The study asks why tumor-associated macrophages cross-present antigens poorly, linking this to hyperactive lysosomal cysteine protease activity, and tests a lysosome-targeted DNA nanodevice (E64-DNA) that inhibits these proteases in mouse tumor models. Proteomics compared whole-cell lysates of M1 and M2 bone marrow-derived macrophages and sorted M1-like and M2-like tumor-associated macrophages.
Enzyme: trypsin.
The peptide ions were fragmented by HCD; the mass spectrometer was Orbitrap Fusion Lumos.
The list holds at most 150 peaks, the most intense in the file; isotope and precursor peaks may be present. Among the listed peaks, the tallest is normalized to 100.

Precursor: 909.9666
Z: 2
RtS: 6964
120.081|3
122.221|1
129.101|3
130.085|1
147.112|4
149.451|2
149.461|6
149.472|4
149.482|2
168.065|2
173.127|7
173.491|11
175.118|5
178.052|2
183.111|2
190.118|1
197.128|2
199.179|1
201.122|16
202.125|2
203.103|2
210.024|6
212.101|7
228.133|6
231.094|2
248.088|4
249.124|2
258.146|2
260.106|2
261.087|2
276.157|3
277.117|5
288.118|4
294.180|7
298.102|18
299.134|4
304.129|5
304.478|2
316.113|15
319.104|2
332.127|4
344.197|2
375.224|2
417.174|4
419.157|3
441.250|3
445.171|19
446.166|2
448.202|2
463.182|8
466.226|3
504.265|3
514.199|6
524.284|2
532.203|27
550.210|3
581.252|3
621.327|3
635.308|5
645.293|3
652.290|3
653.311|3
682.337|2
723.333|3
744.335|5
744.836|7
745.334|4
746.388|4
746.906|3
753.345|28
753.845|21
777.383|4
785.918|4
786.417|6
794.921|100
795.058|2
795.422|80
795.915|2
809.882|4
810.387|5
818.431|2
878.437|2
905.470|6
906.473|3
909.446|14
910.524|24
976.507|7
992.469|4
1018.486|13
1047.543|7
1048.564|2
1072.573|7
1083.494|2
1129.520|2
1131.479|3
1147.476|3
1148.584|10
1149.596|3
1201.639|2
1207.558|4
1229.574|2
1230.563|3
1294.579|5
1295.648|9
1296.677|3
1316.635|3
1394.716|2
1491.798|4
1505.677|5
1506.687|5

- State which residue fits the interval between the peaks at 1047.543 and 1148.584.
  A gap of 101.041 fits threonine (T), residue mass 101.048.

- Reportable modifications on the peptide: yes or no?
  No reportable modification.

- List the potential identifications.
  TEPPVFTAASSNSELIR (0.99)

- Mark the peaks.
  Imm-F at 120.081, y1 at 175.118, a2 at 203.103, b2 at 231.094, PPV internal at 294.180, PVF internal at 344.197, PPVF internal at 441.250, y10²⁺ at 524.284, y14²⁺ at 746.388, y15-H2O²⁺ at 785.918, y15-NH3²⁺ at 786.417, y15²⁺ at 794.921, y15²⁺ isotope at 795.422, y7 at 818.431, y8 at 905.470, y8 isotope at 906.473, y9 at 976.507, y10 at 1047.543, y11 at 1148.584, y11 isotope at 1149.596, y12 at 1295.648, y13 at 1394.716, y14 at 1491.798
Probably co-isolated: SLLPNSSQDELMEVEK (2+), giving y1 at 147.112, b2 at 201.122, y3 at 375.224, y4 at 504.265, y5 at 635.308, y11 at 1294.579, y13 at 1505.677